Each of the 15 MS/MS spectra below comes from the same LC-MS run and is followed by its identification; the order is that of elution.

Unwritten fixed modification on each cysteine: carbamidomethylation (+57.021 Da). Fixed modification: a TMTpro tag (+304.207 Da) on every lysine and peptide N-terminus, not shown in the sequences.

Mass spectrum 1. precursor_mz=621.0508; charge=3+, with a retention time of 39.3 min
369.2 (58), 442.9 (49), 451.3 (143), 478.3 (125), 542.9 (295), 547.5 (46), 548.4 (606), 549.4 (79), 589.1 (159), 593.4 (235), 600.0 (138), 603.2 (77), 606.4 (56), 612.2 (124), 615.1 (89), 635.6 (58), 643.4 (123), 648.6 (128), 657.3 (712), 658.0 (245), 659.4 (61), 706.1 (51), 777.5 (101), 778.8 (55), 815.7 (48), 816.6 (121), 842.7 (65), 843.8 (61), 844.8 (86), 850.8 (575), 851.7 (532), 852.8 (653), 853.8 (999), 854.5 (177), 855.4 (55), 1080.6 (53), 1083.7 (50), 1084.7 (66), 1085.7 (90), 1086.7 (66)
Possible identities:
1. KFAETQPK - 0.99
Fragment annotation:
451.3 → y1
548.4 → y2
777.5 → y4
369.2 → b1++
442.9 → b2++
478.3 → b3++
1084.7 → b4
542.9 → b4++
593.4 → b5++
657.3 → b6++
706.1 → b7++
659.4 → y3-NH3
648.6 → b6-H2O++
615.1 → prec-H2O+++
549.4 → y2 iso1

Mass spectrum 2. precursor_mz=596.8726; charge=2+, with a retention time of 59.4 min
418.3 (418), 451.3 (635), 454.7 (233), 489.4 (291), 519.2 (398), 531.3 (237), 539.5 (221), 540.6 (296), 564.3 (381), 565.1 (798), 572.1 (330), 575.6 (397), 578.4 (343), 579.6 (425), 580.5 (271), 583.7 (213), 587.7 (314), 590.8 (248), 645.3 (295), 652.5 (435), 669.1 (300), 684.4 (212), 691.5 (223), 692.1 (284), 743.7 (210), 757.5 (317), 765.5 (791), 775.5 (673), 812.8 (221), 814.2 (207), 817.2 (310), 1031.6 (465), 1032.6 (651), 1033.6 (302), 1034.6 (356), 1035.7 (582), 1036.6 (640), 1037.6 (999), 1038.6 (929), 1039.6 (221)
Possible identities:
1. LAYLPVGR - 0.90
Fragment annotation:
775.5 → y7
418.3 → b1
489.4 → b2
652.5 → b3
765.5 → b4
587.7 → prec-H2O++

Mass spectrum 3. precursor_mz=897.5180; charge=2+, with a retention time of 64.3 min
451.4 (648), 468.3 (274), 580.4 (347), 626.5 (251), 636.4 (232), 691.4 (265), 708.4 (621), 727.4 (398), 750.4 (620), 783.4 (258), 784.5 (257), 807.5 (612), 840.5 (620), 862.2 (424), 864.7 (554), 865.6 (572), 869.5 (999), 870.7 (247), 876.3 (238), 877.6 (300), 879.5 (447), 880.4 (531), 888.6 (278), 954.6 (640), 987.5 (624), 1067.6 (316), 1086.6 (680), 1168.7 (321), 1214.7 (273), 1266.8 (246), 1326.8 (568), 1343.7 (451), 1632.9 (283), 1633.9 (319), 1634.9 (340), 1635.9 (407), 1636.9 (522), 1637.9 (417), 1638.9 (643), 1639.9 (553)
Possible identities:
1. YSATLFVQEK - 0.99
Fragment annotation:
451.4 → y1
580.4 → y2
708.4 → y3
807.5 → y4
954.6 → y5
1067.6 → y6
1168.7 → y7
1326.8 → y9
468.3 → b1
626.5 → b3
727.4 → b4
840.5 → b5
987.5 → b6
1086.6 → b7
1214.7 → b8
1343.7 → b9
691.4 → y3-NH3
888.6 → prec-H2O++

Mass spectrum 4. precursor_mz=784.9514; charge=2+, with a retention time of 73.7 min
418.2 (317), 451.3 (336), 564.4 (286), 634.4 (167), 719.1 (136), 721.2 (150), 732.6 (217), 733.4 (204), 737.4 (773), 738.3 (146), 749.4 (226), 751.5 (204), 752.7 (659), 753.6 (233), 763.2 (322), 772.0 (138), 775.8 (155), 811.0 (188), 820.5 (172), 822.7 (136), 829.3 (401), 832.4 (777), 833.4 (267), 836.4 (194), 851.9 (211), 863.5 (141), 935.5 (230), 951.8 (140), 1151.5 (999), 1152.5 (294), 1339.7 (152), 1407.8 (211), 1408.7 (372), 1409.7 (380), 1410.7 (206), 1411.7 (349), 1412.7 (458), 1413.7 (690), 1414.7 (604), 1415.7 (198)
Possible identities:
1. IGFDVVTLSGTR - 0.90
Fragment annotation:
634.4 → y6
733.4 → y7
832.4 → y8
1151.5 → y11
418.2 → b1
737.4 → b4
836.4 → b5
935.5 → b6
775.8 → prec-H2O++
738.3 → b4 iso1
833.4 → y8 iso1
1152.5 → y11 iso1

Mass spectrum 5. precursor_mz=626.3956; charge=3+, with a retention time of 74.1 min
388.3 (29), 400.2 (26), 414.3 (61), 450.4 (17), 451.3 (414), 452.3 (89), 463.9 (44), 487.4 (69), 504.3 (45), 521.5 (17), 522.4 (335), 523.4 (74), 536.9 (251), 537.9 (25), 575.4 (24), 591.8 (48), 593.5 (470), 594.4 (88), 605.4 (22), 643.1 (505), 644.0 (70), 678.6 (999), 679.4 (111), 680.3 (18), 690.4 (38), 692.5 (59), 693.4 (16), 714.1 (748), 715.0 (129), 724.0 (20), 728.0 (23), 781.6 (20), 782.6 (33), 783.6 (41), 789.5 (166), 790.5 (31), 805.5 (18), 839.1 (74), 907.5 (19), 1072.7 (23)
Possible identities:
1. ALQDQLVLVAAK - 0.90
Fragment annotation:
451.3 → y1
522.4 → y2
593.5 → y3
692.5 → y4
487.4 → b6++
1072.7 → b7
536.9 → b7++
643.1 → b9++
678.6 → b10++
714.1 → b11++
504.3 → y2-H2O
575.4 → y3-H2O
452.3 → y1 iso1
523.4 → y2 iso1
594.4 → y3 iso1
693.4 → y4 iso1

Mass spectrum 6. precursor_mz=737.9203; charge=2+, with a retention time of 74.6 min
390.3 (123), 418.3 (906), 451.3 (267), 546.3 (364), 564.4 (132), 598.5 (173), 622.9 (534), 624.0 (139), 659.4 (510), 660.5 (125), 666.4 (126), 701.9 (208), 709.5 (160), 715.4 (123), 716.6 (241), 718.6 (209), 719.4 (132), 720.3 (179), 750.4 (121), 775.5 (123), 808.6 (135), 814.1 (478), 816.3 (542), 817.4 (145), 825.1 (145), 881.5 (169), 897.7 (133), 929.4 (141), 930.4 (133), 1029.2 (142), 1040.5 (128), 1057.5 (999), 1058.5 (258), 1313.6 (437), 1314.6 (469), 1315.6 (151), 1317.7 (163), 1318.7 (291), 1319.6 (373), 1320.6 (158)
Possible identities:
1. IQLPWDSVGR - 0.99
Fragment annotation:
816.3 → y7
929.4 → y8
1057.5 → y9
546.3 → b2
659.4 → b3
390.3 → a1
418.3 → y4 or b1
1040.5 → y9-NH3 or b6-NH3
660.5 → b3 iso1
817.4 → y7 iso1
1058.5 → y9 iso1

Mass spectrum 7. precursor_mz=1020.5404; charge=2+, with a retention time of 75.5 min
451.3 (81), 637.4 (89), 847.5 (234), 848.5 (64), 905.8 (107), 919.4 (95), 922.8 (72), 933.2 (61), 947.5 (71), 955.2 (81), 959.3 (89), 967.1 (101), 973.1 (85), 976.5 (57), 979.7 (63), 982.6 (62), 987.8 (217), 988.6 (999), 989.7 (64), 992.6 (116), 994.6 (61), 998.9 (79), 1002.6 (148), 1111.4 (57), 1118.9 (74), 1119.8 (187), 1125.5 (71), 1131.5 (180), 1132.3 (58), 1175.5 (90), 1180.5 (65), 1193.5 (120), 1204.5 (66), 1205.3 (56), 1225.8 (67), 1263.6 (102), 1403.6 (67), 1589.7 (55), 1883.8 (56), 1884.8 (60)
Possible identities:
1. GM[+15.9949]SAEYSFPIWK - 0.90
Fragment annotation:
451.3 → y1
637.4 → y2
847.5 → y4
994.6 → y5
959.3 → b6
1193.5 → b8
1403.6 → b10
1589.7 → b11
976.5 → y5-H2O
1175.5 → b8-H2O
848.5 → y4 iso1

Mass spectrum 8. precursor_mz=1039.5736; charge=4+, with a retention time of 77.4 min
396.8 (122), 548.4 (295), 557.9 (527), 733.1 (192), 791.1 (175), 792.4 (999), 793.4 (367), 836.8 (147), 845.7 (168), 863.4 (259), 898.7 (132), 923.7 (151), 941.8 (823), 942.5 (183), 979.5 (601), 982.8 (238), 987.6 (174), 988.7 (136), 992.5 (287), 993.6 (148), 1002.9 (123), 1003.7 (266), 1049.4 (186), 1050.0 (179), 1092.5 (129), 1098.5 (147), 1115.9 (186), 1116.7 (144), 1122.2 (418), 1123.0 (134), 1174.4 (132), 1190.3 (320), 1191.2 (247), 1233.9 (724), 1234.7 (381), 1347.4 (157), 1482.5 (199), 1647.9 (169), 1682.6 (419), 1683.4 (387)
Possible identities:
1. KYTLPPGVDPTQVSSSLSPEGTLTVEAPM[+15.9949]PK - 0.90
Fragment annotation:
548.4 → y2
792.4 → y4
396.8 → y4++
863.4 → y5
992.5 → y6
557.9 → b4++
733.1 → b8++
1002.9 → b13++
1190.3 → b17++
1233.9 → b18++
1482.5 → b23++
1682.6 → b27++
845.7 → y13++ or y5-H2O
793.4 → y4 iso1
993.6 → y6 iso1

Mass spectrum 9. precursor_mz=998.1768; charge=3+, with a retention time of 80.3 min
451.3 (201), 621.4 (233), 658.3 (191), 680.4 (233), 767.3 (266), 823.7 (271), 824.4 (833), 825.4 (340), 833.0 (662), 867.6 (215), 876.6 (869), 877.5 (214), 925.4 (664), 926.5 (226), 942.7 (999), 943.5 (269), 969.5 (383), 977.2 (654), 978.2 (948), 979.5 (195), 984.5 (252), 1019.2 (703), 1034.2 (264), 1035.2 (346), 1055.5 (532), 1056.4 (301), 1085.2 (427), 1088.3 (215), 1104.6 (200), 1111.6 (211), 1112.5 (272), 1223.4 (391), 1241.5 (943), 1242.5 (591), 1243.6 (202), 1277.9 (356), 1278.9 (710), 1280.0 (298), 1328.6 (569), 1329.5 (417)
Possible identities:
1. GSIYCVAWSPCGQLLATGSNDK - 0.90
Fragment annotation:
451.3 → y1
680.4 → y3
767.3 → y4
824.4 → y5
925.4 → y6
833.0 → y13++
876.6 → y14++
969.5 → y15++
984.5 → b6
1055.5 → b7
1241.5 → b8
621.4 → b8++
1328.6 → b9
942.7 → b14++
1085.2 → b17++
1104.6 → b18-H2O++
825.4 → y5 iso1
926.5 → y6 iso1
1056.4 → b7 iso1
1242.5 → b8 iso1
1329.5 → b9 iso1

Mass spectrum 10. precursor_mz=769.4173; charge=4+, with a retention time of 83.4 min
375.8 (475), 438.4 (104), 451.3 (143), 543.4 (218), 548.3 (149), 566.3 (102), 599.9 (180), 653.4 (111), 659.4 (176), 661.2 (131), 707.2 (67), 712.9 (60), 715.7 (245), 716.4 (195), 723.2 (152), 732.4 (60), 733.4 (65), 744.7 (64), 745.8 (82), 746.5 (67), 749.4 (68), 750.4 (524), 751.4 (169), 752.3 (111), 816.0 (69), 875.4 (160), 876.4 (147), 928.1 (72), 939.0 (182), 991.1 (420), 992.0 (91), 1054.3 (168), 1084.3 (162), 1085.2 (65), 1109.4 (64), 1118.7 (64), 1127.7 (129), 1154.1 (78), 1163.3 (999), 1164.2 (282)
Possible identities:
1. LPAELQELPGLSHQYWSAPSDK - 0.99
Fragment annotation:
451.3 → y1
566.3 → y2
653.4 → y3
750.4 → y4
375.8 → y4++
939.0 → y14++
707.2 → y16+++
543.4 → b7++
599.9 → b8++
991.1 → b15++
1084.3 → b16++
1127.7 → b17++
1163.3 → b18++
732.4 → y4-H2O
1118.7 → b17-H2O++
1154.1 → b18-H2O++
548.3 → y2-H2O or y7++
751.4 → y4 iso1

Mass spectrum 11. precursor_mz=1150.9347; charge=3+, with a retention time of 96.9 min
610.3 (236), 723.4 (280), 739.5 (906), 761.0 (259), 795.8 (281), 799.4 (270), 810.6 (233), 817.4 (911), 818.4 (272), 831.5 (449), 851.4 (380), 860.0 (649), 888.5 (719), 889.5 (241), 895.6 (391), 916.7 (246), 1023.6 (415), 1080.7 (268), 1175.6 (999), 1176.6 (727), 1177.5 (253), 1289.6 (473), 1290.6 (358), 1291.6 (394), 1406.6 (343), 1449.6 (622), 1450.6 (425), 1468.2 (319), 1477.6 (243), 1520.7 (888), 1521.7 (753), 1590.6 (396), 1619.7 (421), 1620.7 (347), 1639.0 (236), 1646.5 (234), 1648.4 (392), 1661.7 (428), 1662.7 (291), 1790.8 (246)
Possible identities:
1. LVNSVAGCADDALAGLVACNPNLQLLQGHR - 0.99
Fragment annotation:
610.3 → y5
723.4 → y6
851.4 → y7
1175.6 → y10
1289.6 → y11
1449.6 → y12
1520.7 → y13
761.0 → y13++
1619.7 → y14
810.6 → y14++
895.6 → y16++
1080.7 → y20++
1468.2 → y28++
817.4 → b5
888.5 → b6
1291.6 → b10
1406.6 → b11
1477.6 → b12
1590.6 → b13
795.8 → b13++
1661.7 → b14
860.0 → b15++
916.7 → b16++
1639.0 → b29++
799.4 → b5-H2O
818.4 → b5 iso1
889.5 → b6 iso1
1290.6 → y11 iso1
1450.6 → y12 iso1
1521.7 → y13 iso1
1620.7 → y14 iso1
1662.7 → b14 iso1

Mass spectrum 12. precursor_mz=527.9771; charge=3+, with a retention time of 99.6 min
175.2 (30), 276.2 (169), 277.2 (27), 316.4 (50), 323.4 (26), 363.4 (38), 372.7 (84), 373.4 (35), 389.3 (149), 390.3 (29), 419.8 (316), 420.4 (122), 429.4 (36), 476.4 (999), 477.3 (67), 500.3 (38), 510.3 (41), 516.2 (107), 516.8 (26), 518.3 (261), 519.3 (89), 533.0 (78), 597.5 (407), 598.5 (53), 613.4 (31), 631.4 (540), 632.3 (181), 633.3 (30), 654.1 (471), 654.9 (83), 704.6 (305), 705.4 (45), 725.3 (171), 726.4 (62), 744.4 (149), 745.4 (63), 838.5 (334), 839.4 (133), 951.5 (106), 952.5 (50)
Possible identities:
1. SFDALLIELTR - 0.99
Fragment annotation:
175.2 → y1
276.2 → y2
389.3 → y3
518.3 → y4
631.4 → y5
316.4 → y5++
744.4 → y6
372.7 → y6++
429.4 → y7++
725.3 → b4
838.5 → b5
419.8 → b5++
951.5 → b6
476.4 → b6++
533.0 → b7++
597.5 → b8++
654.1 → b9++
704.6 → b10++
500.3 → y4-H2O
613.4 → y5-H2O
390.3 → y3 iso1
519.3 → y4 iso1
632.3 → y5 iso1
726.4 → b4 iso1
745.4 → y6 iso1
839.4 → b5 iso1
952.5 → b6 iso1

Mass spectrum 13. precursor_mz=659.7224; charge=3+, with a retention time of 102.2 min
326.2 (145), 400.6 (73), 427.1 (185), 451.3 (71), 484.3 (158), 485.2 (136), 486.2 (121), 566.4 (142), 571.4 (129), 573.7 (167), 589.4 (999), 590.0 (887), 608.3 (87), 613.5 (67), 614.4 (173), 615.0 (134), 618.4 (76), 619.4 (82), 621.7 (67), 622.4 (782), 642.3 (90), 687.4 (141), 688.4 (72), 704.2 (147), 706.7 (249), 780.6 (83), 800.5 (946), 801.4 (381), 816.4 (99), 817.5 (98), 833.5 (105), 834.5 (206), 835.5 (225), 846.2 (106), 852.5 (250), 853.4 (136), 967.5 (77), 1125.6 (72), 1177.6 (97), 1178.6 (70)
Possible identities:
1. VPWIPLDPLAPDLAR - 0.90
Fragment annotation:
571.4 → y5
642.3 → y6
852.5 → y8
427.1 → y8++
967.5 → y9
484.3 → y9++
1177.6 → y11
589.4 → y11++
687.4 → b3
800.5 → b4
1125.6 → b7
704.2 → b10++
834.5 → y8-H2O
835.5 → y8-NH3
688.4 → b3 iso1
801.4 → b4 iso1
853.4 → y8 iso1
1178.6 → y11 iso1

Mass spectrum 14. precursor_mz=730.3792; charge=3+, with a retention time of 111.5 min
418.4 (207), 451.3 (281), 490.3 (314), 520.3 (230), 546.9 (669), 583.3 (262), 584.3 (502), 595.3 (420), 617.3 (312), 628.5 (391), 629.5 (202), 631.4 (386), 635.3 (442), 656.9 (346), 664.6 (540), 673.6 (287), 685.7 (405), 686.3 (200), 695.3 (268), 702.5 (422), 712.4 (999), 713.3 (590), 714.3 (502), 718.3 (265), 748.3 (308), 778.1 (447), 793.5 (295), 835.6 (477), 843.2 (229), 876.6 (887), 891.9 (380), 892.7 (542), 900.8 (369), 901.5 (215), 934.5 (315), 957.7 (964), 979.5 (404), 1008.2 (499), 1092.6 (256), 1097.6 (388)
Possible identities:
1. IGGGGFGEIYDALDMLTR - 0.90
Fragment annotation:
520.3 → y4
635.3 → y5
748.3 → y6
934.5 → y8
1097.6 → y9
418.4 → b1
793.5 → b6
979.5 → b8
1092.6 → b9
546.9 → b9++
628.5 → b10++
685.7 → b11++
778.1 → b13++
835.6 → b14++
900.8 → b15++
957.7 → b16++
1008.2 → b17++

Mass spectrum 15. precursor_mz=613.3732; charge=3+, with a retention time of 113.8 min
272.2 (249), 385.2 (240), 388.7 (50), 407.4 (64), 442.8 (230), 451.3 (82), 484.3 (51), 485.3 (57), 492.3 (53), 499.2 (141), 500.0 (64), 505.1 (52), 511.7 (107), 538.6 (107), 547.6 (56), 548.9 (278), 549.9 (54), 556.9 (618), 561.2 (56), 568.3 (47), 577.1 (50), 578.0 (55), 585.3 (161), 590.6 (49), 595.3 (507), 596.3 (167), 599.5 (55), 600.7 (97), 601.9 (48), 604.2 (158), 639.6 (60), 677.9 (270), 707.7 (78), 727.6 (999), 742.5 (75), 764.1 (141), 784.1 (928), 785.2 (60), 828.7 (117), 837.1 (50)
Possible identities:
1. GPQLLALVEEVLPR - 0.90
Fragment annotation:
272.2 → y2
385.2 → y3
484.3 → y4
742.5 → y6
442.8 → b6++
499.2 → b7++
548.9 → b8++
677.9 → b10++
727.6 → b11++
784.1 → b12++

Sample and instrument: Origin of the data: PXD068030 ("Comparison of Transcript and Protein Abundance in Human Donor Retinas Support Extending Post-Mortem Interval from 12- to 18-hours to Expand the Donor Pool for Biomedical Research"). The biological source of the sample is Homo sapiens. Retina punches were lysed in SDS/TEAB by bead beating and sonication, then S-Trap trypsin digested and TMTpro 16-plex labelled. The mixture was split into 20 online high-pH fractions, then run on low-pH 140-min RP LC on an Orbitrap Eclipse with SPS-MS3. Experimental condition: material: retina (macular punch inferior to fovea); mixed in multiplex: post-mortem interval 12 h and 18 h, 7 donors; fraction: high pH fraction 31% acetonitrile. The protein sample was treated with trypsin for digestion. Fragmentation: CID; instrument: Orbitrap Eclipse. The fragment scans are low resolution (about ±0.5 m/z).